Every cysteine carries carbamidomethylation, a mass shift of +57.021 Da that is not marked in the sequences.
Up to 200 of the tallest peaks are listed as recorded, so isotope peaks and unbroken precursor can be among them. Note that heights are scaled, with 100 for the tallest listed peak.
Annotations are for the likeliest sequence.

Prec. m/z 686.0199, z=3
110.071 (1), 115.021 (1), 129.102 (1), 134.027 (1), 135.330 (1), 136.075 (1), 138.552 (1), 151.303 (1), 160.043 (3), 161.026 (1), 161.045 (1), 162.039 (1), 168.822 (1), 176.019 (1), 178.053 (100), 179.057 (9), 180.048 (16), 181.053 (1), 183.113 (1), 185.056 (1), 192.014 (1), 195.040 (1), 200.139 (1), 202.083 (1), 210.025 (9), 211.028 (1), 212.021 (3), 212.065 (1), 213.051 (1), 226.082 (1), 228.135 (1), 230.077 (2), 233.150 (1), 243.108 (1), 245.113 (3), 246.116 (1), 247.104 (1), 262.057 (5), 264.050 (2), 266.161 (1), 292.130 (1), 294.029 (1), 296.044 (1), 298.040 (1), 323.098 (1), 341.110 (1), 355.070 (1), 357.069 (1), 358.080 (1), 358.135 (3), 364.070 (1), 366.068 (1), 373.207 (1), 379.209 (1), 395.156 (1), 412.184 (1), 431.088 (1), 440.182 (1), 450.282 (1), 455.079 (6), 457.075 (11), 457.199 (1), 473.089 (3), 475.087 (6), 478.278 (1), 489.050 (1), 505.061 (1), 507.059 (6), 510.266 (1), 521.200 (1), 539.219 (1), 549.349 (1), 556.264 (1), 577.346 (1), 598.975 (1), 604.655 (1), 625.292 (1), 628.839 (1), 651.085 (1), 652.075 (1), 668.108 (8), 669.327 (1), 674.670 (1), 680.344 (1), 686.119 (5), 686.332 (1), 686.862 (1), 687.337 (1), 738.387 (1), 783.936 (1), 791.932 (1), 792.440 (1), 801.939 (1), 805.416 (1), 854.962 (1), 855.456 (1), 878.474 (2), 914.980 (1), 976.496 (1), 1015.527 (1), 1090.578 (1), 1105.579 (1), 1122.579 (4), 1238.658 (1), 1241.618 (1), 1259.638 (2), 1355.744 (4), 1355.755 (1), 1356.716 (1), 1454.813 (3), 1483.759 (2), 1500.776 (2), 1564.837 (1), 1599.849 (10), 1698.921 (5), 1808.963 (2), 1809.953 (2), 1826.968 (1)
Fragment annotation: 245.113: y2, 373.207: y3, 510.266: y4, 625.292: y5, 1122.579: y10, 1259.638: y11, 1500.776: y13, 1599.849: y14, 1698.921: y15, 1826.968: y16, 230.077: b2, 358.135: b3, 457.199: b4, 1241.618: y11-H2O, 1483.759: y13-NH3, 1808.963: y16-H2O, 212.065: b2-H2O, 213.051: b2-NH3, 341.110: b3-NH3, 440.182: b4-NH3, 202.083: a2, 680.344: parent-NH3+++, 110.071: imm H, 246.116: y2 iso1, 1809.953: y16-H2O iso1
Leading candidate: DNQVVQLHPSTVLDHKPE
Match probability: 0.90
Other possibilities: -
Modified residues: none
Calculated mass: 2055.0385 Da
Precursor mass error: -0.3 ppm
Matched intensity: 16%
Cleavages seen: 10 of 17
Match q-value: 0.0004
Organism: Homo sapiens
Precursor neutral mass: 2055.038 Da
Order not shown by the fragments: D1-N2, Q6-L7, P9-L13, P17-E18

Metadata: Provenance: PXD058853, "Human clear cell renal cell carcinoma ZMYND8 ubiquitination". The sample was obtained from Homo sapiens. Proteolysis was carried out with trypsin. The spectra were recorded on LTQ Orbitrap Elite. The software merged each recognised isotope cluster into one peak at charge 1.